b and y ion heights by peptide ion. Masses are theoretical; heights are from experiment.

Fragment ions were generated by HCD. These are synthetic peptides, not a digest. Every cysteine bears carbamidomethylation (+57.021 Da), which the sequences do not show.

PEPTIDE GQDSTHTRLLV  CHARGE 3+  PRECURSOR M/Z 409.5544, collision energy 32
118.086; 19 "y1+"
186.087; 22 "b2+"
231.170; 8 "y2+"
369.735; 44 "y6++"
420.259; 15 "y7++"
463.775; 15 "y8++"
500.355; 19 "y4+"
521.288; 29 "y9++"
601.403; 100 "y5+"
738.462; 46 "y6+"
839.510; 12 "y7+"

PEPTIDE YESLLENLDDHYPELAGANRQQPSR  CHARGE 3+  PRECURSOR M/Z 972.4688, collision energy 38
175.119; 24 "y1+"
262.151; 2 "y2+"
293.113; 75 "b2+"
359.204; 15 "y3+"
380.145; 48 "b3+"
487.262; 8 "y4+"
493.229; 4 "b4+"
507.265; 4 "y9++"
542.784; 6 "y10++"
599.326; 15 "y11++"
615.321; 11 "y5+"
663.847; 3 "y12++"
712.374; 67 "y13++"
793.905; 29 "y14++"
862.435; 100 "y15++"
919.948; 35 "y16++"
977.462; 16 "y17++"
1034.004; 9 "y18++"
1084.561; 3 "y10+"
1091.025; 13 "y19++"
1155.547; 12 "y20++"
1197.645; 4 "y11+"
1212.089; 7 "y21++"
1268.631; 7 "y22++"
1312.147; 3 "y23++"
1326.687; 3 "y12+"
1423.740; 9 "y13+"

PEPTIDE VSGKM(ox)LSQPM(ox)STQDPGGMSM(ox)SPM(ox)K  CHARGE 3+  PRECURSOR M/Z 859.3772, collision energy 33
147.113; 9 "y1+"
187.108; 9 "b2+"
294.148; 6 "y2+"
372.224; 8 "b4+"
391.201; 37 "y3+"
424.221; 6 "b8++"
478.233; 18 "y4+"
519.260; 7 "b5+"
527.722; 55 "y10++"
585.235; 5 "y11++"
632.344; 21 "b6+"
712.300; 9 "y6+"
719.376; 13 "b7+"
843.341; 6 "y7+"
847.434; 63 "b8+"
865.349; 15 "y16++"
900.362; 9 "y8+"
957.384; 20 "y9+"
1054.437; 100 "y10+"
1091.522; 10 "b10+"
1169.464; 16 "y11+"
1297.522; 7 "y12+"

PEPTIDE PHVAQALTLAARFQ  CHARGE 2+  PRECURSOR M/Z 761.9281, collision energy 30
147.076; 19 "y1+"
235.119; 100 "b2+"
294.145; 3 "y2+"
334.187; 21 "b3+"
405.224; 11 "b4+"
450.246; 3 "y3+"
521.283; 5 "y4+"
533.283; 7 "b5+"
592.320; 9 "y5+"
604.320; 8 "b6+"
615.359; 4 "b12++"
688.893; 3 "b13++"
705.404; 11 "y6+"
713.402; 17 "y13++"
717.404; 5 "b7+"
806.452; 14 "y7+"
919.536; 13 "y8+"
931.536; 2 "b9+"
990.573; 16 "y9+"
1002.573; 2 "b10+"
1118.632; 16 "y10+"
1189.669; 38 "y11+"
1288.737; 30 "y12+"

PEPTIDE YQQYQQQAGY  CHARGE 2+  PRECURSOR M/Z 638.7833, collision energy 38
182.081; 99 "y1+"
239.103; 63 "y2+"
292.129; 100 "b2+"
310.140; 10 "y3+"
420.188; 98 "b3+"
438.198; 5 "y4+"
583.251; 28 "b4+"
711.310; 13 "b5+"
839.368; 5 "b6+"

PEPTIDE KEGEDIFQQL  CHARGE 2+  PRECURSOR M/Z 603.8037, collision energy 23
132.102; 12 "y1+"
258.145; 2 "b2+"
260.160; 56 "y2+"
315.166; 1 "b3+"
336.664; 1 "b6++"
388.219; 14 "y3+"
410.198; 15 "b7++"
444.209; 9 "b4+"
474.227; 41 "b8++"
535.287; 18 "y4+"
538.256; 57 "b9++"
559.236; 9 "b5+"
648.372; 2 "y5+"
672.320; 96 "b6+"
763.398; 1 "y6+"
819.388; 88 "b7+"
947.447; 100 "b8+"
949.463; 2 "y8+"
1075.505; 23 "b9+"